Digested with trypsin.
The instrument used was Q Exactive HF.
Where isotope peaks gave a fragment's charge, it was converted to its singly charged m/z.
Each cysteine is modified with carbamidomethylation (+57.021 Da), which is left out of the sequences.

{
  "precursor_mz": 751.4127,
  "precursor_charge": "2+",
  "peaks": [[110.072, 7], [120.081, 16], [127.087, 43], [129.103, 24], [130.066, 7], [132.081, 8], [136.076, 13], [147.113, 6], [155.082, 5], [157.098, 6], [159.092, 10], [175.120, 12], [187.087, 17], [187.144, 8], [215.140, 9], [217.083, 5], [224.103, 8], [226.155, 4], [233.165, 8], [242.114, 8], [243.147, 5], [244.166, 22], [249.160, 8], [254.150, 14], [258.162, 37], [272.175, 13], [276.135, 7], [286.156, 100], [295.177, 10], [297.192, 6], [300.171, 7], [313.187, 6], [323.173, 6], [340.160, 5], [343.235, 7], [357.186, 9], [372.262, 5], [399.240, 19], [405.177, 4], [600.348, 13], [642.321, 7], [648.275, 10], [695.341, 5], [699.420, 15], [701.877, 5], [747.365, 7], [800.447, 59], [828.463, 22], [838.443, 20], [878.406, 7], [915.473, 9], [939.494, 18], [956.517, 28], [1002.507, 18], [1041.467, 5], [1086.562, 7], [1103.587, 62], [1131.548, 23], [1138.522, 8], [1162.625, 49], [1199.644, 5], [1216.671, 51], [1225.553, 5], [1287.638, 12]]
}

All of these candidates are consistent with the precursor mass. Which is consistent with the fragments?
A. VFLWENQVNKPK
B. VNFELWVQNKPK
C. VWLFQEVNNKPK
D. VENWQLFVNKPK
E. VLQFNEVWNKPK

Answer: C (VWLFQEVNNKPK).

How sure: 99%
Marked peaks: {"120.081": "imm F", "129.103": "y1-H2O", "147.113": "y1", "159.092": "imm W", "226.155": "y2-H2O", "243.147": "int(NK)", "244.166": "y2", "258.162": "a2", "272.175": "int(WL-CO)", "276.135": "int(FQ)", "286.156": "b2", "300.171": "int(WL)", "372.262": "y3", "399.240": "b3", "405.177": "int(FQE)", "600.348": "y5", "699.420": "y6", "701.877": "y11 2+", "828.463": "y7", "939.494": "y8-NH3", "956.517": "y8", "1086.562": "y9-NH3", "1103.587": "y9", "1199.644": "y10-NH3", "1216.671": "y10"}